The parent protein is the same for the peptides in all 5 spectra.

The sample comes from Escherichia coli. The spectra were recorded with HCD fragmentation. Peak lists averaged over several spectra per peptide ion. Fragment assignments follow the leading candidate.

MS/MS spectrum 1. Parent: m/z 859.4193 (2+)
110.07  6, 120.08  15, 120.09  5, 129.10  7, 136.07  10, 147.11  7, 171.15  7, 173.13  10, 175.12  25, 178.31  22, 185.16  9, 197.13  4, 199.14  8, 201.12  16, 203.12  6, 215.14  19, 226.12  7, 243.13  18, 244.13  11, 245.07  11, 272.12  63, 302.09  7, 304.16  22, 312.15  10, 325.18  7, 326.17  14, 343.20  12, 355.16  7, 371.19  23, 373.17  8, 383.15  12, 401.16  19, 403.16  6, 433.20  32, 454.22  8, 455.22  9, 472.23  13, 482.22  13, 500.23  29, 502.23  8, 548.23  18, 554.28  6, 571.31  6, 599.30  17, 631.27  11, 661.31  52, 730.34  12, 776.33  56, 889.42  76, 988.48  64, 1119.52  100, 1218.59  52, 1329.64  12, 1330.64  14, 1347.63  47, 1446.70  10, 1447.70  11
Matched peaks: [(175.12, "y1"), (304.16, "y2"), (433.20, "y3"), (548.23, "y4"), (661.31, "y5"), (776.33, "y6"), (889.42, "y7"), (988.48, "y8"), (1119.52, "y9"), (1218.59, "y10"), (1347.63, "y11"), (1446.70, "y12"), (272.12, "b3"), (371.19, "b4"), (500.23, "b5"), (599.30, "b6"), (730.34, "b7"), (482.22, "b5-H2O"), (244.13, "a3"), (343.20, "a4"), (472.23, "a5"), (571.31, "a6"), (171.15, "int VV-CO"), (199.14, "int VV"), (245.07, "int DE"), (1447.70, "y12+i")]
Best match: GDVVEVMVLDIDEER (99%)

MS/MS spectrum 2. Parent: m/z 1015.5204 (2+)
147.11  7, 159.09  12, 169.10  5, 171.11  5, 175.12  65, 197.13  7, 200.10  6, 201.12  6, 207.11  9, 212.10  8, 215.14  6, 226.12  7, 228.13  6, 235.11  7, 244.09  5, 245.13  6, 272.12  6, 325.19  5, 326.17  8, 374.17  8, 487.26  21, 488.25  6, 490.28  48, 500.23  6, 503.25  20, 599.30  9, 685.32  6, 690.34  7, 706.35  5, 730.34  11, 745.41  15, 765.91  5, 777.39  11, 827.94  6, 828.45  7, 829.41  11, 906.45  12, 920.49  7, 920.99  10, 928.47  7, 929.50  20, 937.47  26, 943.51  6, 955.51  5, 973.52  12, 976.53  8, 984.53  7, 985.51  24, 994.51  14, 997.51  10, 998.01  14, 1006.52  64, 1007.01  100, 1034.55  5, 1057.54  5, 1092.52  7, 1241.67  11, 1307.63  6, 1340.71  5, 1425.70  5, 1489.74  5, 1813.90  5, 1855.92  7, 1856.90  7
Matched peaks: [(175.12, "y1"), (745.41, "y5"), (973.52, "y7"), (765.91, "y12^2"), (929.50, "y15^2"), (272.12, "b3"), (500.23, "b5"), (599.30, "b6"), (730.34, "b7"), (829.41, "b8"), (1855.92, "b16"), (928.47, "b16^2"), (955.51, "y7-H2O"), (920.49, "y15-H2O^2"), (920.99, "y15-NH3^2"), (1006.52, "p-H2O^2"), (1007.01, "p-NH3^2"), (1856.90, "b16+i")]
Best match: GDVVEVMVLDIDEERRR (99%)

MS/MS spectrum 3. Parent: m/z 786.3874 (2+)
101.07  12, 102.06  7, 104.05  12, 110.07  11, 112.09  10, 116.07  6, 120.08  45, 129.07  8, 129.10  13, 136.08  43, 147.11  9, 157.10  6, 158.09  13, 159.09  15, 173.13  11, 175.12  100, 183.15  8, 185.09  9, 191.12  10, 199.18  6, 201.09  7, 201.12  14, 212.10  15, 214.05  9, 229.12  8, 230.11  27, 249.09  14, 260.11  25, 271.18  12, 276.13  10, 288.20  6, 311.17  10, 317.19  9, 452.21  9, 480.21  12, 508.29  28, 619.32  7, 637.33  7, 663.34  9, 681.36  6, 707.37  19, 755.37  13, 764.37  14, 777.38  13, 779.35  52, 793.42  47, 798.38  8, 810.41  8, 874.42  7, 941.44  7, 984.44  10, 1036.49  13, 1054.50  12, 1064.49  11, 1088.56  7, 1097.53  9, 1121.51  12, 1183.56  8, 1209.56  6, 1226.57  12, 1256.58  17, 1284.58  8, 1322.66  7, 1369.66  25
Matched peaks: [(175.12, "y1"), (288.20, "y2"), (508.29, "y4"), (637.33, "y5"), (793.42, "y7"), (129.07, "b2"), (230.11, "b3"), (480.21, "b5"), (779.35, "b8"), (1064.49, "b11"), (1121.51, "b12"), (1284.58, "b13"), (158.09, "y1-NH3"), (271.18, "y2-NH3"), (619.32, "y5-H2O"), (1226.57, "y11-NH3"), (212.10, "b3-H2O"), (311.17, "b4-H2O"), (101.07, "a2"), (452.21, "a5"), (1036.49, "a11"), (1256.58, "a13"), (777.38, "p-H2O^2"), (129.10, "int GV-CO"), (157.10, "int GV"), (173.13, "int TV-CO"), (201.12, "int TV"), (229.12, "int VE"), (102.06, "imm(E)"), (112.09, "imm(R-NH3)"), (136.08, "imm(Y)")]
Best match: GATVELADGVEGYLR with a sodium ion in place of a proton (+21.982 Da) (unlocalised) (99%)

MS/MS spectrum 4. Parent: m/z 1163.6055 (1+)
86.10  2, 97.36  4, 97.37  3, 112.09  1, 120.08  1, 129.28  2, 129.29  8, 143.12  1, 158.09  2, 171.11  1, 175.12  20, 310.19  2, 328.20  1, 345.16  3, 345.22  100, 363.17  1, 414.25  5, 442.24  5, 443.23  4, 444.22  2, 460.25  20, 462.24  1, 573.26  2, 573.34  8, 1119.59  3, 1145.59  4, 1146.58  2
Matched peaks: [(175.12, "y1"), (345.22, "y3"), (460.25, "y4"), (573.34, "y5"), (363.17, "b4"), (462.24, "b5"), (442.24, "y4-H2O"), (444.22, "b5-H2O"), (573.26, "b6-H2O"), (1145.59, "p-H2O"), (1146.58, "p-NH3"), (143.12, "int GI-CO"), (171.11, "int GI"), (86.10, "imm(L/I)"), (112.09, "imm(R-NH3)"), (120.08, "imm(F)")]
Best match: GGFTVELN(+0.98)GIR (99%)

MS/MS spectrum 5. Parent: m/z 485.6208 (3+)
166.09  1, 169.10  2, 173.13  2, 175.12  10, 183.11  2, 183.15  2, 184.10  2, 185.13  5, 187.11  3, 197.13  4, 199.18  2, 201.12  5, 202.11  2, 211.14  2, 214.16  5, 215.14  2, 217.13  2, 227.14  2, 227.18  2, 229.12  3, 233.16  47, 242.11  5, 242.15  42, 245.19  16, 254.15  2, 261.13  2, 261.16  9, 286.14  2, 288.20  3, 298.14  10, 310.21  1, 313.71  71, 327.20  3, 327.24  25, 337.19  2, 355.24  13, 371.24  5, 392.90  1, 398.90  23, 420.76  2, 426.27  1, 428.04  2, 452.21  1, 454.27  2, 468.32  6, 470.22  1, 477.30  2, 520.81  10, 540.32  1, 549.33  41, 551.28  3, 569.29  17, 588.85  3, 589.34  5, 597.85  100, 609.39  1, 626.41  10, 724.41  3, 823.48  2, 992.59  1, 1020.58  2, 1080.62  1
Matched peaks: [(175.12, "y1"), (371.24, "y3"), (626.41, "y5"), (313.71, "y5^2"), (420.76, "y7^2"), (477.30, "y8^2"), (520.81, "y9^2"), (549.33, "y10^2"), (597.85, "y11^2"), (398.90, "y11^3"), (261.16, "b2"), (609.39, "y5-NH3"), (724.41, "y6-NH3"), (823.48, "y7-NH3"), (1080.62, "y10-NH3"), (540.32, "y10-H2O^2"), (588.85, "y11-H2O^2"), (589.34, "y11-NH3^2"), (233.16, "a2"), (173.13, "int SL-CO"), (183.11, "int SL-H2O"), (183.15, "int LP-CO"), (197.13, "int PV"), (201.12, "int SL"), (211.14, "int LP"), (242.11, "int PGS"), (454.27, "int PGSLV"), (569.29, "int PGSLVD")]
Best match: FLPGSLVDVRPVR (99%)

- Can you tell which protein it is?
  Small ribosomal subunit protein bS1 (rpsA, P0AG67).

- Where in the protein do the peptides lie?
  GGFTVELNGIR (118-128), FLPGSLVDVRPVR (130-142), GDVVEVMVLDIDEER (325-339), GDVVEVMVLDIDEERRR (325-341), GATVELADGVEGYLR (465-479).

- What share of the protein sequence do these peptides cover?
  The coverage comes to 56 of 557 residues, or 10%.